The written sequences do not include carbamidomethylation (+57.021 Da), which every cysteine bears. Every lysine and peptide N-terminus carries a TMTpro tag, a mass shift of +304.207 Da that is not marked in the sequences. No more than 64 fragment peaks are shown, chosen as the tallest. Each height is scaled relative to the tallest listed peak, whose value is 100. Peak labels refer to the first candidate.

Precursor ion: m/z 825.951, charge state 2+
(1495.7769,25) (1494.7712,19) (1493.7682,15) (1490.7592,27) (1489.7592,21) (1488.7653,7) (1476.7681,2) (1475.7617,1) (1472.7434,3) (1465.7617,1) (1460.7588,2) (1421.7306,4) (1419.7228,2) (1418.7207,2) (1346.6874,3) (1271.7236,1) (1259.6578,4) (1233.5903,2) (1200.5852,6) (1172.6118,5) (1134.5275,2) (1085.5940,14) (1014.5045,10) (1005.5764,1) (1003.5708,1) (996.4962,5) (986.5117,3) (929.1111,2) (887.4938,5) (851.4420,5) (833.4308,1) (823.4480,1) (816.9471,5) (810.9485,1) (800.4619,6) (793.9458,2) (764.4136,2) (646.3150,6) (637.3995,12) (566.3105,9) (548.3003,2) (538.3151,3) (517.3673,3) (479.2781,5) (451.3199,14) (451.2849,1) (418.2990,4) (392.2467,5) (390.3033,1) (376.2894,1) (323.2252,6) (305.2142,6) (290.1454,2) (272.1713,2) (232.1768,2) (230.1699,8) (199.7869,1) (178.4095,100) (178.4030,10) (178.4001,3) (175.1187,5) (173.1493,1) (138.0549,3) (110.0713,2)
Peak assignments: 451.3199 is y1 +K; 637.3995 is y2 +W; 800.4619 is y3 +Y; 887.4938 is y4 +S; 1085.5940 is y6 +PT; 1259.6578 is y8 +SS; 392.2467 is b1 +S; 479.2781 is b2 +S; 566.3105 is b3 +S; 764.4136 is b5 +PT; 851.4420 is b6 +S; 1014.5045 is b7 +Y; 1200.5852 is b8 +W; 548.3003 is b3-H2O; 833.4308 is b6-H2O; 996.4962 is b7-H2O; 451.2849 is a2; 538.3151 is a3; 823.4480 is a6; 986.5117 is a7; 816.9471 is precursor-H2O²⁺; 305.2142 is whole tag
Rank 1: SSSPTSYWK, 0.99
Mods: only the fixed ones
Elemental formula: C63[13C]14H117N13[15N]4O22
Calculated monoisotopic mass: 1649.8910 Da
Bonds covered: 7 of 8
Protein: Unconventional myosin-XVIIIa (MYO18A, Q92614)
Measured neutral mass: 1649.887 Da

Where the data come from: The analysed material came from Homo sapiens. Conditions of this sample: strain: HCT116; material: cell lysate; extract: soluble fraction after 48-58 °C heat gradient; multiplexed treatments: water control, O-acetyl-ADP-ribose, ADP-ribose, nicotinamide, NAD, AMP (1 mM each). The digesting enzyme was trypsin. The fragmentation method was HCD, and the measurements were made on Orbitrap Fusion Lumos.